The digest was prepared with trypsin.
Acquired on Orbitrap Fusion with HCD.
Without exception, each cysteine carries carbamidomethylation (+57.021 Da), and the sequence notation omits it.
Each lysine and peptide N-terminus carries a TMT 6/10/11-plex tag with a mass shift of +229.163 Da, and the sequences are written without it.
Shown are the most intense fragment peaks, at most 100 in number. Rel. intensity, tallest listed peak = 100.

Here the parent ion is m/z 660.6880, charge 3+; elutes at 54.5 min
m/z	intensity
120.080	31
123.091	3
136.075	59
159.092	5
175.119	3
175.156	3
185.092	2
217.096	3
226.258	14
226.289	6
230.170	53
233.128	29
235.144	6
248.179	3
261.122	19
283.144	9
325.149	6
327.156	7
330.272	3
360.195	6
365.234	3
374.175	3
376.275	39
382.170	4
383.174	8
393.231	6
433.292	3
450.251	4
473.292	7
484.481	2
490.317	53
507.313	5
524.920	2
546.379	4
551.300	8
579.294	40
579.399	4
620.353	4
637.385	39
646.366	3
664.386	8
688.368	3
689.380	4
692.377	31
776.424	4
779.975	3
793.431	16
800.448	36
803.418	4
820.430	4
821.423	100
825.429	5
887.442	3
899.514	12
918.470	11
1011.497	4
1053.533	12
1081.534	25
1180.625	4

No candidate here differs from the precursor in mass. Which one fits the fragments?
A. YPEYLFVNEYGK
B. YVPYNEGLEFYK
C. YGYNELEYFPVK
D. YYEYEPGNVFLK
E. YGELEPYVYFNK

E (YGELEPYVYFNK).

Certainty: 0.99
Fragment assignments: 376.275 y1, 490.317 y2, 637.385 y3, 800.448 y4, 899.514 y5, 393.231 b1, 450.251 b2, 579.294 b3, 692.377 b4, 821.423 b5, 918.470 b6, 1081.534 b7, 473.292 y2-NH3, 620.353 y3-NH3, 803.418 b5-H2O, 365.234 a1, 551.300 a3, 664.386 a4, 1053.533 a7, 233.128 int PY-CO, 261.122 int PY, 120.080 Imm-F, 136.075 Imm-Y, 230.170 tag ion